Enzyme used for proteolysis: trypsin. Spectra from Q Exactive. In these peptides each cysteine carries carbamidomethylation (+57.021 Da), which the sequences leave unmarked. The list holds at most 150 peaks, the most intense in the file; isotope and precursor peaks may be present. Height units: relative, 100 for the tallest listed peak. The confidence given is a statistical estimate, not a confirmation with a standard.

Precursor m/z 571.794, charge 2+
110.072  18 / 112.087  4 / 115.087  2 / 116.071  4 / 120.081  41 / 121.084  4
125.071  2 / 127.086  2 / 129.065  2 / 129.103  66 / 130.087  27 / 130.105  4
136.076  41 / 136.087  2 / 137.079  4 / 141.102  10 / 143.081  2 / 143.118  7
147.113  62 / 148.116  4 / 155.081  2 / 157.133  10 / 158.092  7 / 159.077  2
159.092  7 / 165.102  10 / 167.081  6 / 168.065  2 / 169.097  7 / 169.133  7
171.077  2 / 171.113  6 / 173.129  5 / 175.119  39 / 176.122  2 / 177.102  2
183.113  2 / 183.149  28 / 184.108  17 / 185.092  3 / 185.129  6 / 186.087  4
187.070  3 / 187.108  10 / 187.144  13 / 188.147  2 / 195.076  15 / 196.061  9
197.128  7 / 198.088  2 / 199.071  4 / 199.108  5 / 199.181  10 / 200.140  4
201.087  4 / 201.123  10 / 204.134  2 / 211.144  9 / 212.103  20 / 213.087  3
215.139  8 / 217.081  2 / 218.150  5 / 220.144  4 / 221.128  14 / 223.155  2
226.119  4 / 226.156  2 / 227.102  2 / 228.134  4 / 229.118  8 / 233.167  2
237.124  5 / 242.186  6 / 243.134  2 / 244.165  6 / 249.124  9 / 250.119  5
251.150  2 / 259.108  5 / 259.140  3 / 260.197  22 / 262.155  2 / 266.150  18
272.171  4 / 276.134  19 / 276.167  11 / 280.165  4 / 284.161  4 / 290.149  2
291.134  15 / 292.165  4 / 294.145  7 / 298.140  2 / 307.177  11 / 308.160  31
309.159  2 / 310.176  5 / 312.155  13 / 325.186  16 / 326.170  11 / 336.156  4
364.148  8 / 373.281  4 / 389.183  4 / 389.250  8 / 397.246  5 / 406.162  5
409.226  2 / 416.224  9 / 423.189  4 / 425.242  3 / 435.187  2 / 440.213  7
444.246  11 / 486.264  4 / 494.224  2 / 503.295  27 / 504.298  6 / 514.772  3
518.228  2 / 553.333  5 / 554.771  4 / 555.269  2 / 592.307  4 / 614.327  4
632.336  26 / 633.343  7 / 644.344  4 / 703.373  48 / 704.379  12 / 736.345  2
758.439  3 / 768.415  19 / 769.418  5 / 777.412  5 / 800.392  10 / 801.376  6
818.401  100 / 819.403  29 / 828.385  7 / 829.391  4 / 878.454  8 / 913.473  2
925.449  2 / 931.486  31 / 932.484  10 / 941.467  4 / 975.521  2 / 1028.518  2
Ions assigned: y1 +R = 175.119; y2 +T = 276.167; y3 +L = 389.250; y4 +N = 503.295; y5 +E = 632.336; y6 +A = 703.373; y7 +D = 818.401; y8 +L = 931.486; y9²⁺ +P = 514.772; b2 +NP = 212.103; b3 +L = 325.186; b4 +D = 440.213; y1-NH3 = 158.092; y2-NH3 = 259.140; y4-NH3 = 486.264; y5-H2O = 614.327; y7-H2O = 800.392; y7-NH3 = 801.376; y8-H2O = 913.473; b2-NH3 = 195.076; b3-H2O = 307.177; b3-NH3 = 308.160; b4-NH3 = 423.189; b5-NH3 = 494.224; a2 = 184.108; internal PLD = 326.170; R-NH3 immonium = 112.087; y1 13C = 176.122; y4 13C = 504.298; y5 13C = 633.343; y6 13C = 704.379; y7 13C = 819.403; y8 13C = 932.484
Possible identities:
  NPLDAENLTR (99%)
Bonds covered: 9 of 9
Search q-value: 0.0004